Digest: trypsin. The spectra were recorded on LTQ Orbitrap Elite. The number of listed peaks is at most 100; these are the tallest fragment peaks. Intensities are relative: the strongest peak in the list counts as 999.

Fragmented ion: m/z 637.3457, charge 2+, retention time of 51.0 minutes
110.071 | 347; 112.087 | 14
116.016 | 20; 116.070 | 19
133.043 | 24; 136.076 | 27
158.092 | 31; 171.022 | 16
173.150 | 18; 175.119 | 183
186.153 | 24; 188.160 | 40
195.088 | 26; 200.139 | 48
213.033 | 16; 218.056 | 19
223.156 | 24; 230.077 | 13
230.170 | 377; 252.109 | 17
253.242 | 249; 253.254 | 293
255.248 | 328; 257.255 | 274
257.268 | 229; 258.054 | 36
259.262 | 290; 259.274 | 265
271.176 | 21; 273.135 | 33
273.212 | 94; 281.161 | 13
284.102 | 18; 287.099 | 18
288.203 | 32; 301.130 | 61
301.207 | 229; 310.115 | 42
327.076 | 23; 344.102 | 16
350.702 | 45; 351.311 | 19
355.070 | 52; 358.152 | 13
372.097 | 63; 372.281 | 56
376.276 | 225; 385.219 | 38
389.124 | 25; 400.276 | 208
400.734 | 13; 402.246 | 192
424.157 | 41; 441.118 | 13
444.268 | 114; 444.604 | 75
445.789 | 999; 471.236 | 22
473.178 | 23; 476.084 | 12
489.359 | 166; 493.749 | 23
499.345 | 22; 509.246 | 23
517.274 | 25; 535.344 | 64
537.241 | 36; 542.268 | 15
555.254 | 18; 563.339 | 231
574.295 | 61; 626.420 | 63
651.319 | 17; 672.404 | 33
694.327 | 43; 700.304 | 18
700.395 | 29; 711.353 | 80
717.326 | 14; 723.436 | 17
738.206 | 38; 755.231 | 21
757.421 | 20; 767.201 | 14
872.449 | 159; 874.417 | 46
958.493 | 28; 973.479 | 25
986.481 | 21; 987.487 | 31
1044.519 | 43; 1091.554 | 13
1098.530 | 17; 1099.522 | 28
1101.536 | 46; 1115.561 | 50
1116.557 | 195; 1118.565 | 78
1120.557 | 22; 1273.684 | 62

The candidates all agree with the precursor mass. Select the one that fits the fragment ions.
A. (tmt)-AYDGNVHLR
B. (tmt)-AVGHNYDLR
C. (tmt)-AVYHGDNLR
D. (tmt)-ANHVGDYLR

Option C. b and y ions with a match: 6 for A, 8 for B, 17 for C and 6 for D.

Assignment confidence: 99%
Annotation:
- Imm-H, 110.071
- Imm-R-17, 112.087
- Imm-Y, 136.076
- y1-17, 158.092
- y1, 175.119
- tag ion, 230.170
- y2-17, 271.176
- a1, 273.212
- int. GDN, 287.099
- y2, 288.203
- b1, 301.207
- int. HGD, 310.115
- b4^2+, 350.702
- int. YHG, 358.152
- a2, 372.281
- y3-17, 385.219
- b2, 400.276
- y3, 402.246
- int. HGDN, 424.157
- int. YHGD, 473.178
- b7^2+, 493.749
- y4, 517.274
- a3, 535.344
- b3, 563.339
- y5, 574.295
- a4, 672.404
- y6-17, 694.327
- b4, 700.395
- y6, 711.353
- b5, 757.421
- b6, 872.449
- y7, 874.417
- a7, 958.493
- y8, 973.479
- b7, 986.481
- parent, 1273.684